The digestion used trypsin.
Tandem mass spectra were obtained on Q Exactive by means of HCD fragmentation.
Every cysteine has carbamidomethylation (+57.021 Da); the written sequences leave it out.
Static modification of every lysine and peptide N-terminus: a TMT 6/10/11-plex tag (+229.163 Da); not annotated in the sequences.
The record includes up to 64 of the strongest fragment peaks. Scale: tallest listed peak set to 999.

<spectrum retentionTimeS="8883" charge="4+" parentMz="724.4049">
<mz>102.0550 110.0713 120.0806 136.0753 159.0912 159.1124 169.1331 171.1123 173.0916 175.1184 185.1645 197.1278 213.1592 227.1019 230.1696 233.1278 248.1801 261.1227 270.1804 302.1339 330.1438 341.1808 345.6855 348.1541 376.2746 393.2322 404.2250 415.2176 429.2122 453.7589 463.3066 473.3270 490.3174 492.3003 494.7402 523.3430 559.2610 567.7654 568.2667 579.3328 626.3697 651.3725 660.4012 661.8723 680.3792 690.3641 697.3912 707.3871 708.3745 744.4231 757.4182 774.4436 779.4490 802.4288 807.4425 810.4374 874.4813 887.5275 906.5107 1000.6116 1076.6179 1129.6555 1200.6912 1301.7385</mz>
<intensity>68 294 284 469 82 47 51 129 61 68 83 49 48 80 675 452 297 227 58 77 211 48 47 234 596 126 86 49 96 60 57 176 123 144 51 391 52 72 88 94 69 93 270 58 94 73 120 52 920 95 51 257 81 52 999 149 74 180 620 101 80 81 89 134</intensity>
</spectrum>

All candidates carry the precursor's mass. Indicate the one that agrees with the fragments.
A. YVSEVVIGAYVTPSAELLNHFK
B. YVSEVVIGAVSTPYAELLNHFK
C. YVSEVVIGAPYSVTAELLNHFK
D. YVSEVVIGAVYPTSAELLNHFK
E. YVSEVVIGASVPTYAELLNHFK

Choose C, YVSEVVIGAPYSVTAELLNHFK.

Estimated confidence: 99%
Fragment assignments: 102.0550 immonium E, 110.0713 immonium H, 120.0806 immonium F, 136.0753 immonium Y, 171.1123 int IG, 173.0916 int TA, 185.1645 int VI-CO, 213.1592 int VI, 230.1696 whole tag, 233.1278 int PY-CO, 261.1227 int PY, 270.1804 int VIG, 302.1339 int TAE, 330.1438 int PYS-H2O, 348.1541 int PYS, 376.2746 y(1), 393.2322 b(1), 415.2176 int VSEV, 492.3003 b(2), 523.3430 y(2), 579.3328 b(3), 651.3725 y(9)++, 660.4012 y(3), 680.3792 a(4), 690.3641 b(4)-H2O, 708.3745 b(4), 744.4231 y(11)++, 757.4182 y(4)-NH3, 774.4436 y(4), 779.4490 a(5), 807.4425 b(5), 874.4813 y(13)++, 887.5275 y(5), 906.5107 b(6), 1000.6116 y(6), 1076.6179 b(8), 1129.6555 y(7), 1200.6912 y(8), 1301.7385 y(9)